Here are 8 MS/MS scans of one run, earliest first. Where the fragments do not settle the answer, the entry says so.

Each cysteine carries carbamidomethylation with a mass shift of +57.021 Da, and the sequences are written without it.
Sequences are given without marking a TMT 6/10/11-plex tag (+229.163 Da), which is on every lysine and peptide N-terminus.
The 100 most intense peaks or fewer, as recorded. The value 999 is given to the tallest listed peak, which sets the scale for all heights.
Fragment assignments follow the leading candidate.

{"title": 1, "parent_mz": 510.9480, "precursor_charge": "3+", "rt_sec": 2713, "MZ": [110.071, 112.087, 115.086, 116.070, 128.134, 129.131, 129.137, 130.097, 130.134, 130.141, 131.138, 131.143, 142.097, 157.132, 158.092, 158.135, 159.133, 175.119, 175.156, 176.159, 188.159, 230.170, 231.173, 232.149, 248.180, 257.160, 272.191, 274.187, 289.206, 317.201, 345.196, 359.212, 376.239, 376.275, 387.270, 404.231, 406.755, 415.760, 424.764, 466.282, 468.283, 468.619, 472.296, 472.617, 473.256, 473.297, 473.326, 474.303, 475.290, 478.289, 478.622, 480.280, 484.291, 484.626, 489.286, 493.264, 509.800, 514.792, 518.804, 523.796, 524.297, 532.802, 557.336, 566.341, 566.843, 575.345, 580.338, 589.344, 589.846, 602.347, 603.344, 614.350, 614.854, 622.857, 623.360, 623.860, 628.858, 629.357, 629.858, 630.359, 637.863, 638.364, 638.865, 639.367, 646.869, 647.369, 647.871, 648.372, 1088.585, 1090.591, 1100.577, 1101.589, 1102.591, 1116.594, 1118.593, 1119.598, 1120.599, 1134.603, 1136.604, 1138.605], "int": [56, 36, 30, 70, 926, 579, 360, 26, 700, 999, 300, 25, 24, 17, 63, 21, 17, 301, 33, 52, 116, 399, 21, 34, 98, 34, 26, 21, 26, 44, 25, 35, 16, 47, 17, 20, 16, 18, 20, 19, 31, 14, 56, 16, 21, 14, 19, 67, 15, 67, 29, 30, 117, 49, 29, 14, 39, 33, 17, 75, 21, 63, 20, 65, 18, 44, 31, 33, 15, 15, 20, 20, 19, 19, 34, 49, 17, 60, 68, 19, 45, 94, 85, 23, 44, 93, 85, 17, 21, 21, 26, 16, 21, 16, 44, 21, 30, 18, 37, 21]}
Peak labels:
175.119: y1
274.187: y2
387.270: y3
474.303: y4
603.344: y5
317.201: b1
404.231: b2
158.092: y1-NH3
257.160: y2-NH3
472.296: y6-NH3²⁺
473.256: b3-H3PO4
415.760: b4-H3PO4²⁺
480.280: b5-H3PO4²⁺
523.796: b6-H3PO4²⁺
580.338: b7-H3PO4²⁺
289.206: a1
376.239: a2
478.289: p-H3PO4³⁺
112.087: immonium R-NH3
230.170: tag ion
128.134: tag reporter
129.131: tag reporter
129.137: tag reporter
130.134: tag reporter
130.141: tag reporter
131.138: tag reporter
131.143: tag reporter
231.173: tag ion iso1
478.622: p-H3PO4³⁺ iso1
524.297: b6-H3PO4²⁺ iso1
Peptide: SSS(ph)KESLVR (0.80); SS(ph)SKESLVR (0.15)
The peaks do not settle the modification site.
Protein: Golgin subfamily A member 4 (GOLGA4, Q13439)
Species: Homo sapiens
Precursor neutral mass: 1529.822 Da

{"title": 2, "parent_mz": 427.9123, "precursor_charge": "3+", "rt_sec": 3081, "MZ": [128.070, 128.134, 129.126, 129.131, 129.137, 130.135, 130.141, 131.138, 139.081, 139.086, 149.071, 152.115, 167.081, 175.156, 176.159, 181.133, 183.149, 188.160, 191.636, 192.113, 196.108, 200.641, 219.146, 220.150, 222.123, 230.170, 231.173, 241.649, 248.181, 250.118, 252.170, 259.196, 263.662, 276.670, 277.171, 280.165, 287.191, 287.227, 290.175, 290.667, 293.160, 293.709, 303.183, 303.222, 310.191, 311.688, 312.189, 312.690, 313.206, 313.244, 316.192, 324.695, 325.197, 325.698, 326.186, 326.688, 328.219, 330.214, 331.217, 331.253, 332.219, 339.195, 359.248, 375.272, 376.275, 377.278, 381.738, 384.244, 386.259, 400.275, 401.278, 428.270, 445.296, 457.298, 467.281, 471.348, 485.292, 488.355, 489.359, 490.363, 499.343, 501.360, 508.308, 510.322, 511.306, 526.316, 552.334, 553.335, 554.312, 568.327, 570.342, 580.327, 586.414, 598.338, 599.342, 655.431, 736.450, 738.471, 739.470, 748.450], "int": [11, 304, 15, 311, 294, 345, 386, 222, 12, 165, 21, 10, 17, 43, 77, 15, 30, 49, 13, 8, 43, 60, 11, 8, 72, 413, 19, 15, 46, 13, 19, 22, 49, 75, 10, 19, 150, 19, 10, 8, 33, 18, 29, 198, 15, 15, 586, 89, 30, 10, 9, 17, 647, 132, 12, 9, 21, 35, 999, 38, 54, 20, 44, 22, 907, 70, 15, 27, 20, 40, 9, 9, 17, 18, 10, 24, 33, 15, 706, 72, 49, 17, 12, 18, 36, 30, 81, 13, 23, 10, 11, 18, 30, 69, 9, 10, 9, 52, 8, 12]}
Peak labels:
376.275: y1
489.359: y2
586.414: y3
293.709: y3²⁺
331.217: b1
359.248: y1-NH3
471.348: y2-H2O
655.431: y4-H3PO4
328.219: y4-H3PO4²⁺
511.306: b3-H2O
598.338: b4-H3PO4
303.222: a1
400.275: a2
230.170: tag ion
128.134: tag reporter
129.126: tag reporter
129.131: tag reporter
129.137: tag reporter
130.135: tag reporter
130.141: tag reporter
131.138: tag reporter
231.173: tag ion iso1
332.219: b1 iso1
377.278: y1 iso1
401.278: a2 iso1
490.363: y2 iso1
599.342: b4-H3PO4 iso1
Peptide: TPTS(ph)PIK (0.60); TPTS(ph)PLK (0.35)
Leucine and isoleucine cannot be told apart here.
Precursor neutral mass: 1280.715 Da

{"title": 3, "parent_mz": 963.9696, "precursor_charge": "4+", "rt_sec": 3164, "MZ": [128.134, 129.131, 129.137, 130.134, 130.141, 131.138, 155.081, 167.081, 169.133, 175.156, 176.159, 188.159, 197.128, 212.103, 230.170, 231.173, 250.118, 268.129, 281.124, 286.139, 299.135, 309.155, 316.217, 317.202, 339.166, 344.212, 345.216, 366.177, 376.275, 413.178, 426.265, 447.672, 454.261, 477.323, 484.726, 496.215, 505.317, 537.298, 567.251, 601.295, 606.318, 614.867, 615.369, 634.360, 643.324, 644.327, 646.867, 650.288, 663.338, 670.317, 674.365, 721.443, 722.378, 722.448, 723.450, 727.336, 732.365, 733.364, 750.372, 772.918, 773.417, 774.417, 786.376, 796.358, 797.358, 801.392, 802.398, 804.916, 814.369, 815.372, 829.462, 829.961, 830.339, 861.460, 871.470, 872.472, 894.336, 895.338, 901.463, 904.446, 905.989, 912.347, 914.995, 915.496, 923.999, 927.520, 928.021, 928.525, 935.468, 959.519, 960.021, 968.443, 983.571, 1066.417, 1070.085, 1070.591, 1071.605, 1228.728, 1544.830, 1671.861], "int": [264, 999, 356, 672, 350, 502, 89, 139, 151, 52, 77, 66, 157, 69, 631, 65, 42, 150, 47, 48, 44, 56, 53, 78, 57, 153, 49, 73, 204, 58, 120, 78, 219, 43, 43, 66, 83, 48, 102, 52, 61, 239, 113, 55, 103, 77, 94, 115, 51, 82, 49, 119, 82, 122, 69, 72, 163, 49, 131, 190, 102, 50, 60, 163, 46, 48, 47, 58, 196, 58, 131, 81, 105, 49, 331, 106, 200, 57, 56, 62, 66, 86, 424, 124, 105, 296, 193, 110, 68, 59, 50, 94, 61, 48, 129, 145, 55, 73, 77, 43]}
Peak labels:
376.275: y1
505.317: y2
634.360: y3
935.468: y6
646.867: y7²⁺
804.916: y11²⁺
861.460: y12²⁺
959.519: y14²⁺
317.202: b1
454.261: b2
601.295: b3
912.347: b6
1066.417: b8
774.417: y5-CH4SO
871.470: y6-CH4SO
1228.728: y7-CH4SO
614.867: y7-CH4SO²⁺
1544.830: y11-CH4SO
772.918: y11-CH4SO²⁺
829.462: y12-CH4SO²⁺
927.520: y14-CH4SO²⁺
537.298: b3-CH4SO
670.317: b4-H3PO4
727.336: b5-H3PO4
814.369: b6-H3PO4
894.336: b6-H2O
447.672: b6-H2O²⁺
968.443: b8-H3PO4
484.726: b8-H3PO4²⁺
426.265: a2
212.103: internal GPG
268.129: internal PST-H2O
286.139: internal PST
299.135: internal GSPG
309.155: internal PGPG
339.166: internal SPGP
366.177: internal PGPGG
413.178: internal PGGSN
230.170: tag ion
128.134: tag reporter
129.131: tag reporter
129.137: tag reporter
130.134: tag reporter
130.141: tag reporter
131.138: tag reporter
231.173: tag ion iso1
615.369: y7-CH4SO²⁺ iso1
773.417: y11-CH4SO²⁺ iso1
815.372: b6-H3PO4 iso1
829.961: y12-CH4SO²⁺ iso1
872.472: y6-CH4SO iso1
895.338: b6-H2O iso1
928.021: y14-CH4SO²⁺ iso1
928.525: y14-CH4SO²⁺ iso2
960.021: y14²⁺ iso1
Peptide: SHM(ox)S(ph)GSPGPGGSNTAPSTPVIGGSDKPGM(ox)EEK (0.60); SHM(ox)SGS(ph)PGPGGSNTAPSTPVIGGSDKPGM(ox)EEK (0.35)
The peaks do not settle the modification site.
Protein: Extended synaptotagmin-2 (ESYT2, A0FGR8)
Species: Homo sapiens
Precursor neutral mass: 3851.849 Da

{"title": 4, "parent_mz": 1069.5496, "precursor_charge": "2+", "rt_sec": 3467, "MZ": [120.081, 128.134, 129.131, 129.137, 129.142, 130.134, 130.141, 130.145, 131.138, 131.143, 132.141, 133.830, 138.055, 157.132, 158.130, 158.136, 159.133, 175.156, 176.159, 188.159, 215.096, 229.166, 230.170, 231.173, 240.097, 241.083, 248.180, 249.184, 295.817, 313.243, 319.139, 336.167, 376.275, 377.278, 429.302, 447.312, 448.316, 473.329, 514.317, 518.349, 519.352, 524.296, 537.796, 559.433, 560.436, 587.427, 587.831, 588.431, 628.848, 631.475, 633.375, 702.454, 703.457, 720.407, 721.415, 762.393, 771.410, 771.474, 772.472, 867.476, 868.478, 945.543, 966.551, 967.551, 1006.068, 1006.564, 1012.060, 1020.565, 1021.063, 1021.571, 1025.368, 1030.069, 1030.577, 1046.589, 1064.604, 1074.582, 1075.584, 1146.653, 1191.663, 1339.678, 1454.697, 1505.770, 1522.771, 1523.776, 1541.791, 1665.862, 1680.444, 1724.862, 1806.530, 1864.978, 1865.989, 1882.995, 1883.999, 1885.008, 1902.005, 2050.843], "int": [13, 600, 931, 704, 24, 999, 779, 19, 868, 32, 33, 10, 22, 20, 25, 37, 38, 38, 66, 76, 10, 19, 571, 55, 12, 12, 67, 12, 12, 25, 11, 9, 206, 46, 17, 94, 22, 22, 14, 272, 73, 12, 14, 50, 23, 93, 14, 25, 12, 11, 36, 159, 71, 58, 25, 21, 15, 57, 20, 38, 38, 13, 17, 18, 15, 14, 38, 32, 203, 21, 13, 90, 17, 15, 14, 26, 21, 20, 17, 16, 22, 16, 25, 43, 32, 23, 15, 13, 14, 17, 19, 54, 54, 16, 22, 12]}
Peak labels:
376.275: y1
447.312: y2
518.349: y3
633.375: y4
720.407: y5
867.476: y6
966.551: y7
587.427: b1
702.454: b2
429.302: y2-H2O
771.474: b3-H3PO4
945.543: b5-H3PO4
1074.582: b6-H3PO4
537.796: b6-H3PO4²⁺
1522.771: b10-H3PO4
559.433: a1
1020.565: p-H3PO4²⁺
120.081: immonium F
230.170: tag ion
128.134: tag reporter
129.131: tag reporter
129.137: tag reporter
129.142: tag reporter
130.134: tag reporter
130.141: tag reporter
130.145: tag reporter
131.138: tag reporter
131.143: tag reporter
132.141: tag reporter iso1
231.173: tag ion iso1
377.278: y1 iso1
448.316: y2 iso1
519.352: y3 iso1
560.436: a1 iso1
588.431: b1 iso1
703.457: b2 iso1
721.415: y5 iso1
772.472: b3-H3PO4 iso1
868.478: y6 iso1
967.551: y7 iso1
1075.584: b6-H3PO4 iso1
1523.776: b10-H3PO4 iso1
Peptide: KDS(ph)SSEVFSDAAK (0.70); KDSSS(ph)EVFSDAAK (0.15); KDSS(ph)SEVFSDAAK (0.15)
The peaks do not settle the modification site.
Protein: Rho GTPase-activating protein 21 (ARHGAP21, Q5T5U3)
Species: Homo sapiens
Precursor neutral mass: 2137.085 Da

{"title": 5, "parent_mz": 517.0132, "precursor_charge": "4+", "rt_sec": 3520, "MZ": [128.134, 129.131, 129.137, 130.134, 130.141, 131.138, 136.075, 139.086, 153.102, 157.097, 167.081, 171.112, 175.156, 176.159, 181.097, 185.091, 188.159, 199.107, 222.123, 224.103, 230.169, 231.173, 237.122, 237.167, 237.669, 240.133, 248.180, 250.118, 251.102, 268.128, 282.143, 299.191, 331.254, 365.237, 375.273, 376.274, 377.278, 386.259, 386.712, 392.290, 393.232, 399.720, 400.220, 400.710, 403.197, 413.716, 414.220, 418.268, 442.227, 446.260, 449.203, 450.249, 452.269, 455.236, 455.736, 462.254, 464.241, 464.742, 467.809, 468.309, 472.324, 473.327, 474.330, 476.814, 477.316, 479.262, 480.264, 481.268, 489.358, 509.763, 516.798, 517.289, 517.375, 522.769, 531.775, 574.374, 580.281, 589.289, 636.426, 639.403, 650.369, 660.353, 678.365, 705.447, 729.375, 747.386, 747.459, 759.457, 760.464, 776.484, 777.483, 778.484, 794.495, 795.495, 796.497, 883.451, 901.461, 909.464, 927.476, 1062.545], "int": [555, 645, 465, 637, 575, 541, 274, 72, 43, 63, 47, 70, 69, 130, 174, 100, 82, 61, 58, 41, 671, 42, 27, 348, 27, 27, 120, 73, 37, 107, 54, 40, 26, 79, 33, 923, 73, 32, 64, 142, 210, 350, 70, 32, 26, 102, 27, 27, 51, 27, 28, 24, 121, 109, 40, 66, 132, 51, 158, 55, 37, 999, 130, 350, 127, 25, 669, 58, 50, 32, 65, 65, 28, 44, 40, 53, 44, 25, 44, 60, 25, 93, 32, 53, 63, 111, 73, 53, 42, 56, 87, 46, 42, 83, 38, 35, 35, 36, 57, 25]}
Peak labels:
376.274: y1
473.327: y2
237.167: y2²⁺
574.374: y3
393.232: b1
480.264: b2
678.365: b4
462.254: b2-H2O
660.353: b4-H2O
747.386: b5-H3PO4
365.237: a1
452.269: a2
650.369: a4
157.097: internal SP-CO
167.081: internal SP-H2O
171.112: internal PT-CO
181.097: internal PT-H2O
185.091: internal SP
199.107: internal PT
251.102: internal YS
449.203: internal PTYS
136.075: immonium Y
230.169: tag ion
128.134: tag reporter
129.131: tag reporter
129.137: tag reporter
130.134: tag reporter
130.141: tag reporter
131.138: tag reporter
231.173: tag ion iso1
237.669: y2²⁺ iso1
377.278: y1 iso1
474.330: y2 iso1
481.268: b2 iso1
Peptide: YSPTS(ph)PTYSPTTPK (0.60); YSPTSPTYS(ph)PTTPK (0.25); YSPTSPT(ph)YSPTTPK (0.05)
The peaks do not settle the modification site.
Protein: DNA-directed RNA polymerase II subunit RPB1 (POLR2A, P24928)
Species: Homo sapiens
Precursor neutral mass: 2064.024 Da

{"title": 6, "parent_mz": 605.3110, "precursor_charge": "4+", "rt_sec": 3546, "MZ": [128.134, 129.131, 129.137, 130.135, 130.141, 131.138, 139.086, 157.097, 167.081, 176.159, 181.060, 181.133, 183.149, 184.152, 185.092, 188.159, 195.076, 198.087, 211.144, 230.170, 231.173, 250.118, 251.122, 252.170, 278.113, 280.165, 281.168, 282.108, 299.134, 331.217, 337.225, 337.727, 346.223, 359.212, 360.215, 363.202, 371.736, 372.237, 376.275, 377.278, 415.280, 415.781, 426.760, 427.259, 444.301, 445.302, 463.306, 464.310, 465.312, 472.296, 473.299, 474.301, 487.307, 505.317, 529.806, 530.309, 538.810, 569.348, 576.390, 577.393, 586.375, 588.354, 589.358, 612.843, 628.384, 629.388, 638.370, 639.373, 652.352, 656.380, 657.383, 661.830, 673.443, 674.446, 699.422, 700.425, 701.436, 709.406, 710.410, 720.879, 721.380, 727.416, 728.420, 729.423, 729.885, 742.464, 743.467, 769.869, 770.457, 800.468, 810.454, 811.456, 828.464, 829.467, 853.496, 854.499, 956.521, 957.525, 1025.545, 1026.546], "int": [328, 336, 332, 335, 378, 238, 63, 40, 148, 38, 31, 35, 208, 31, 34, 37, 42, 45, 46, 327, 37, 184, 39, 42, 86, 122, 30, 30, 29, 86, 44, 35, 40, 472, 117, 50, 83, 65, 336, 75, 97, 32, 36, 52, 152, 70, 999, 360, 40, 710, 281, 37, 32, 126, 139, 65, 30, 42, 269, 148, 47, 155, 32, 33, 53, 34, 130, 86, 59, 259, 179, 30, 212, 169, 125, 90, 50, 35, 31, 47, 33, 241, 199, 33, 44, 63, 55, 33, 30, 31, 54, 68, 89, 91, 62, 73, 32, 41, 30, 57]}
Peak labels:
376.275: y1
505.317: y2
652.352: y3
359.212: b1
472.296: b2
415.280: b3²⁺
487.307: y2-H2O
588.354: y3-CH4SO
701.436: y4-CH4SO
529.806: b5-H3PO4²⁺
661.830: b7-H2O²⁺
729.885: b9-H3PO4²⁺
769.869: b9-H2O²⁺
331.217: a1
444.301: a2
230.170: tag ion
128.134: tag reporter
129.131: tag reporter
129.137: tag reporter
130.135: tag reporter
130.141: tag reporter
131.138: tag reporter
231.173: tag ion iso1
360.215: b1 iso1
377.278: y1 iso1
415.781: b3²⁺ iso1
445.302: a2 iso1
473.299: b2 iso1
474.301: b2 iso2
530.309: b5-H3PO4²⁺ iso1
589.358: y3-CH4SO iso1
Peptide: EIKCS(ph)PSESPLM(ox)EK (0.85); EIKCSPS(ph)ESPLM(ox)EK (0.10)
The peaks do not settle the modification site.
Theoretical neutral mass: 2417.2192 Da
Protein: Sodium-dependent phosphate transporter 1 (SLC20A1, Q8WUM9)
Species: Homo sapiens
Precursor neutral mass: 2417.215 Da

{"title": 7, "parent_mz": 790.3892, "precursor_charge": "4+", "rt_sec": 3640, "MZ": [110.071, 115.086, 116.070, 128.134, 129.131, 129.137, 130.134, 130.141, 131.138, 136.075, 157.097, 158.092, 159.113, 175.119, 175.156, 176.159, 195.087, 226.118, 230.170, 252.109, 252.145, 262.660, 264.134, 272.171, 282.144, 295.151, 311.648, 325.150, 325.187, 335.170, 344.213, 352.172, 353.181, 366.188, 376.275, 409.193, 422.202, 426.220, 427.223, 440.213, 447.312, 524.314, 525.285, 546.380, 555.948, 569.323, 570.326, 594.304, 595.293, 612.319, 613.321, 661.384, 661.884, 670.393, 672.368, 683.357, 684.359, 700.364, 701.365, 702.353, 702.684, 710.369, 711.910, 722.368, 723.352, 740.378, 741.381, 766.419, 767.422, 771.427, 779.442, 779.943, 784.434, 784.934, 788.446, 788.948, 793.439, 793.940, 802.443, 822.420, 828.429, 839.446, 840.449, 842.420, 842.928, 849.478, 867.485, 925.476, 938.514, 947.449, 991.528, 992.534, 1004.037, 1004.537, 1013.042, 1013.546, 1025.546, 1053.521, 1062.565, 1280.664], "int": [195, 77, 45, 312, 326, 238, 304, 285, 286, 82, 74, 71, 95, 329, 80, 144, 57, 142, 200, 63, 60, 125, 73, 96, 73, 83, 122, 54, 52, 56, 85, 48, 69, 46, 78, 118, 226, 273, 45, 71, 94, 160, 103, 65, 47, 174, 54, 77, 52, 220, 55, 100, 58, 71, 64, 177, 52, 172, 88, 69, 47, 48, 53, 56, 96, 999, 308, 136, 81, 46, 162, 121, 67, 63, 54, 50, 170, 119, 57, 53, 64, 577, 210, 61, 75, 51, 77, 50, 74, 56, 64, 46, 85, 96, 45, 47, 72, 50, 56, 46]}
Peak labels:
175.119: y1
426.220: y4
525.285: y5
612.319: y6
683.357: y7
740.378: y8
839.446: y9
938.514: y10
1025.546: y11
1280.664: y14
158.092: y1-NH3
295.151: y2-NH3
352.172: y3-NH3
409.193: y4-NH3
594.304: y6-H2O
595.293: y6-NH3
722.368: y8-H2O
723.352: y8-NH3
822.420: y9-NH3
311.648: b3-H3PO4²⁺
947.449: b6-H3PO4
710.369: b8-H3PO4²⁺
842.420: b10-H3PO4²⁺
1053.521: p³⁺
157.097: internal VG
195.087: internal GH
252.109: internal GGH
264.134: internal PPS-H2O
282.144: internal PPS
353.181: internal PPSA
440.213: internal PPSAS
110.071: immonium H
136.075: immonium Y
230.170: tag ion
128.134: tag reporter
129.131: tag reporter
129.137: tag reporter
130.134: tag reporter
130.141: tag reporter
131.138: tag reporter
427.223: y4 iso1
613.321: y6 iso1
684.359: y7 iso1
741.381: y8 iso1
840.449: y9 iso1
842.928: b10-H3PO4²⁺ iso1
Peptide: S(ph)RS(ph)PLDKDTYPPSASVVGASVGGHR (0.95)
Theoretical neutral mass: 3157.5364 Da
Protein: RNA-binding protein 15 (RBM15, Q96T37)
Species: Homo sapiens
Precursor neutral mass: 3157.528 Da

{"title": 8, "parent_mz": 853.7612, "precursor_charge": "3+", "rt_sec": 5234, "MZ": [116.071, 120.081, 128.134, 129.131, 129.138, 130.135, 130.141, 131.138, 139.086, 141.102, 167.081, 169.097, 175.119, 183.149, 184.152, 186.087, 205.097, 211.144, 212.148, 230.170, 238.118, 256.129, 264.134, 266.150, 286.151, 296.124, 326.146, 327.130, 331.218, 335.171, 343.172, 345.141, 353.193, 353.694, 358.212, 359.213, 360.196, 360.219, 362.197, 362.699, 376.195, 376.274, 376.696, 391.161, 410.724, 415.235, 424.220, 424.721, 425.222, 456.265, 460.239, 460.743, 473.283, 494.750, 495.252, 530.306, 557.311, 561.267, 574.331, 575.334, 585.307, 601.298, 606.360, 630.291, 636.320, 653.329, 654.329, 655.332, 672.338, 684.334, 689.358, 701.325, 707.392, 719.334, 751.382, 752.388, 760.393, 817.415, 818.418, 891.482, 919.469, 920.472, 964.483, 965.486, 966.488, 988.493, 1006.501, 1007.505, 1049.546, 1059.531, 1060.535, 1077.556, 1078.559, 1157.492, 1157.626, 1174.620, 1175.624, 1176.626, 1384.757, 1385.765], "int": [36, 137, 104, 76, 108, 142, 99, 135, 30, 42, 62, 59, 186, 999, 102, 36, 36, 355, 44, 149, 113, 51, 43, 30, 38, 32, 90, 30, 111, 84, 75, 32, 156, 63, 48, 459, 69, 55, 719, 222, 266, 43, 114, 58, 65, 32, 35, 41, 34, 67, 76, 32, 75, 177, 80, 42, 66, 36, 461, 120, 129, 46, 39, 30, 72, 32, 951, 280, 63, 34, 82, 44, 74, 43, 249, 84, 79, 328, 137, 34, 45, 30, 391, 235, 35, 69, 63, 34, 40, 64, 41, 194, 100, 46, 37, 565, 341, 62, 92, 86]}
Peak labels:
175.119: y1
360.196: y3
473.283: y4
574.331: y5
689.358: y6
760.393: y7
817.415: y8
964.483: y9
1174.620: y11
1384.757: y13
359.213: b1
456.265: b2
585.307: b3
286.151: y2-NH3
343.172: y3-NH3
654.329: b4-H3PO4
751.382: b5-H3PO4
919.469: b7-H3PO4
1006.501: b8-H3PO4
331.218: a1
557.311: a3
141.102: internal PA-CO
169.097: internal PA
183.149: internal PI-CO
186.087: internal GQ
205.097: internal FG
211.144: internal PI
238.118: internal PAS-H2O
256.129: internal PAS
266.150: internal PPA
345.141: internal GADT
358.212: internal PLF
391.161: internal FGAD
415.235: internal PLFG
424.220: internal PPASA
601.298: internal PLFGAD
120.081: immonium F
230.170: tag ion
128.134: tag reporter
129.131: tag reporter
129.138: tag reporter
130.135: tag reporter
130.141: tag reporter
131.138: tag reporter
184.152: internal PI-CO iso1
212.148: internal PI iso1
360.219: b1 iso1
575.334: y5 iso1
655.332: b4-H3PO4 iso1
752.388: b5-H3PO4 iso1
818.418: y8 iso1
920.472: b7-H3PO4 iso1
965.486: y9 iso1
966.488: y9 iso2
1007.505: b8-H3PO4 iso1
1175.624: y11 iso1
1176.626: y11 iso2
1385.765: y13 iso1
Peptide: EPES(ph)PPASAPIPLFGADTIGQR (0.99)
Theoretical neutral mass: 2558.2621 Da
Protein: Tetratricopeptide repeat protein 28 (TTC28, Q96AY4)
Species: Homo sapiens
Precursor neutral mass: 2558.262 Da

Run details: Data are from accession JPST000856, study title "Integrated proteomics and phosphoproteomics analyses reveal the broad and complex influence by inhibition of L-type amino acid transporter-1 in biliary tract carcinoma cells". Derived from Homo sapiens. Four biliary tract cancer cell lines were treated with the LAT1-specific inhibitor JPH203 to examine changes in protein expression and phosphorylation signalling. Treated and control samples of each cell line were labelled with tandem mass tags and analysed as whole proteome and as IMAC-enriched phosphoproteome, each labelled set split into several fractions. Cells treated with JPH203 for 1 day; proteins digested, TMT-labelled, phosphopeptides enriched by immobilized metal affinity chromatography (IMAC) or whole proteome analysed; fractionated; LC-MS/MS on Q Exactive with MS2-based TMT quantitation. Experimental condition: strain: KKU-100; material: biliary tract cancer cells; extract: IMAC phosphopeptide enrichment. Digestion: trypsin. Instrument for these spectra: Q Exactive.